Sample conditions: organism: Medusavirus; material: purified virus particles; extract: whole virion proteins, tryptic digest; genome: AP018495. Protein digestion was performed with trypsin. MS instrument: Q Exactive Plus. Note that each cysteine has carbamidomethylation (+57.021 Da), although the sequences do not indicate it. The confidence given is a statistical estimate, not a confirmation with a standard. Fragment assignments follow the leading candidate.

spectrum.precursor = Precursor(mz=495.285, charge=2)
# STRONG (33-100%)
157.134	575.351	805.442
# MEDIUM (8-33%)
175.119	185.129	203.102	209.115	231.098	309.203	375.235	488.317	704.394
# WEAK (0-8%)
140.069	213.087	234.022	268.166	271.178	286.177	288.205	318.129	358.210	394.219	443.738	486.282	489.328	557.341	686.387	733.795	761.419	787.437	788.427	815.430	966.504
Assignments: a2 157.13; y7 805.44; y5 575.35; b2 185.13; y6 704.39; internal-TE 231.10; internal-TE-CO 203.10; y4 488.32; y1 175.12; y3 375.24; y7-H2O 787.44; b3-H2O 268.17; precursor-H2O++ 486.28; y7-H2O++ 394.22; y3-NH3 358.21; internal-TE-H2O 213.09; y2 288.21; b3 286.18; y6-H2O 686.39; y2-NH3 271.18; y5-H2O 557.34; internal-TES 318.13
Ranked matches:
1. AITESLSLR, very high
Theoretical neutral mass: 988.5553 Da
Bond coverage: 7 of 8
Precursor neutral mass: 988.555 Da